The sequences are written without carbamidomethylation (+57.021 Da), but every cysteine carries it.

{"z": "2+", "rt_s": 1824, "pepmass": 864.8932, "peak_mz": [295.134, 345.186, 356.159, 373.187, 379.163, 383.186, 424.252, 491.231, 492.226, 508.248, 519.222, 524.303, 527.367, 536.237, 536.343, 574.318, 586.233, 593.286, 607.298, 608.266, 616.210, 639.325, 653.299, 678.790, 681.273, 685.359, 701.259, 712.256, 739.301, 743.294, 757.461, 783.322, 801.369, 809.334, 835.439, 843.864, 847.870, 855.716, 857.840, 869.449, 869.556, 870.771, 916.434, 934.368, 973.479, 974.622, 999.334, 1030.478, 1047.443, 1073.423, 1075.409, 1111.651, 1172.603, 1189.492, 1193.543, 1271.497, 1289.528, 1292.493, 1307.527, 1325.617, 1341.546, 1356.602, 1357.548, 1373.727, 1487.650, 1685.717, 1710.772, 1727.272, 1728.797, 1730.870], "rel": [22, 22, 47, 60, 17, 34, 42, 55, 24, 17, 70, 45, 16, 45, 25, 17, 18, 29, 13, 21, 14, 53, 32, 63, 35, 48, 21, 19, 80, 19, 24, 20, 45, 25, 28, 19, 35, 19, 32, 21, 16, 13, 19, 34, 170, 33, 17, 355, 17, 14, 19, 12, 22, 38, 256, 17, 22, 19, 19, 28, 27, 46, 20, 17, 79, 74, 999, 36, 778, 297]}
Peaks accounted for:
y4+: 524.303
y5+ +D: 639.325
y7+ +NY: 916.434
y9+ +GG: 1030.478
y10+ +Y: 1193.543
y11+ +Y: 1356.602
y12+ +M: 1487.650
b3+ +QLM: 373.187
b3-NH3+: 356.159
b4-NH3+: 519.222
b6-NH3+: 739.301
b9-NH3+: 1073.423
b11-NH3+: 1289.528
Candidate peptides:
  QLMYYGGNYDTYIK [99%]
Precursor error: -8.5 ppm
Source protein: ABC transporter domain-containing protein (PDIGIT_LOCUS7084, A0A9W4UFN9)
Protein positions: 305-318
Precursor neutral mass: 1727.772 Da

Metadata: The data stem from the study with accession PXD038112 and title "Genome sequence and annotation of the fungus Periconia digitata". The sample was prepared from Periconia digitata. Conditions of this sample: strain: Y3 (CNCM I-4278); material: mycelium. The peptides come from proteins digested with trypsin. Spectra were acquired on timsTOF Pro.